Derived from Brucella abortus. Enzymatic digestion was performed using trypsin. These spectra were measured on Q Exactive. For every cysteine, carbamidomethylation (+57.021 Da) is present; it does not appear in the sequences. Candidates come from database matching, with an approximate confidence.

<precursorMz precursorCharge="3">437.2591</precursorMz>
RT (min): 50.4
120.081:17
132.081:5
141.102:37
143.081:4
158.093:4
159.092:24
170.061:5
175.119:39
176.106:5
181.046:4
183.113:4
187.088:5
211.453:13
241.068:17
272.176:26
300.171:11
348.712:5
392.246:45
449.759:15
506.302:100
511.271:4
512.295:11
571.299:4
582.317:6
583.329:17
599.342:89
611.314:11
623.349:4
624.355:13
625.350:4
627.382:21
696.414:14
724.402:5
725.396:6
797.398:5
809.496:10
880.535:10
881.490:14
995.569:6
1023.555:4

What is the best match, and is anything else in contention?
STQIALLASHLR
Conf.: secure, 99%
Alternatives: none found

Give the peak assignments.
[(158.09, "y1-NH3"), (175.12, "y1"), (348.71, "y6++"), (512.30, "y4"), (583.33, "y5"), (696.41, "y6"), (809.50, "y7"), (880.54, "y8")]